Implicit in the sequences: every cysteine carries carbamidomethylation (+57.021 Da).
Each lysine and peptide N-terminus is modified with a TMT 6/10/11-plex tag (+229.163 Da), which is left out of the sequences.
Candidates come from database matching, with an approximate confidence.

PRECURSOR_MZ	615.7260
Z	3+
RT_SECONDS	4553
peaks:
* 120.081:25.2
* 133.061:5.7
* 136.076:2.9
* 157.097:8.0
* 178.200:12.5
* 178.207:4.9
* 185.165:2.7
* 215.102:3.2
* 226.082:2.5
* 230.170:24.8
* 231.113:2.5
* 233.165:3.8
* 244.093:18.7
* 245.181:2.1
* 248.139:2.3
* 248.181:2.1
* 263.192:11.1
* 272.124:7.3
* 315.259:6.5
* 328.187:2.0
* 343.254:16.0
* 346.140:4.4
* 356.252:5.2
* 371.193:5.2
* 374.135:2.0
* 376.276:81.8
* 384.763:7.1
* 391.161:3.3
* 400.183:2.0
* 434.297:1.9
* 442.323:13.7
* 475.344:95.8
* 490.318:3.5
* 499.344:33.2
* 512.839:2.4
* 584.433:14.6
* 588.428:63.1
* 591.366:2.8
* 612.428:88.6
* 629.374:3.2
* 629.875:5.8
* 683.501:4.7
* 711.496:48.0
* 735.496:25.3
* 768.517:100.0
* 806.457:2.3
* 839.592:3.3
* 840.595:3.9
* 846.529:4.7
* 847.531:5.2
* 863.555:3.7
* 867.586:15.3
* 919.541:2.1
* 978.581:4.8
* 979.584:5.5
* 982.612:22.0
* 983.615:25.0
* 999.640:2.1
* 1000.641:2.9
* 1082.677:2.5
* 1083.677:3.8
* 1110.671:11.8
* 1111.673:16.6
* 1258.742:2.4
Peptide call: IVGLVGVDQFLVK 0.99
PTMs: only the fixed ones; Backbone bonds with an ion: 12 of 12; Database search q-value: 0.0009; Precursor neutral mass: 1844.156 Da; Termini: one end was not made by the enzyme; Stretches of unproven order: none
Annotation: 768.517 b6, 475.344 y2, 612.428 b4, 376.276 y1, 588.428 y3, 711.496 b5, 499.344 b3, 735.496 y4, 120.081 imm. F, 983.615 b8 iso1, 230.170 tag ion, 982.612 b8, 244.093 internal DQ, 343.254 b1, 867.586 b7, 584.433 a4, 442.323 b2, 1110.671 b9, 157.097 internal VG, 272.124 internal GVD, 315.259 a1, 979.584 y6 iso1, 371.193 internal VGVD, 978.581 y6, 846.529 y5-NH3, 683.501 a5, 863.555 y5, 391.161 internal DQF, 839.592 a7, 215.102 internal VD, 1082.677 a9, 400.183 internal GVDQ

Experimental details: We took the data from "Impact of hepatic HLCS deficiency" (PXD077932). This sample is of Mus musculus origin. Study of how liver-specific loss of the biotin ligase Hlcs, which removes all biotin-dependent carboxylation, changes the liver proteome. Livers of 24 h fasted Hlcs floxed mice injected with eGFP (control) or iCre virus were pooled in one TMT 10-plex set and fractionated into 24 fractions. The sample: run type: fraction series; material: liver; genotype: Hlcs floxed; time: 24 h fasted; tmt mix: eGFP-injected control and iCre-injected Hlcs liver knockout; fraction: 24. Enzymatic digestion was performed using trypsin. Mass spectrometer: Orbitrap Fusion Lumos. Fragmentation method: HCD.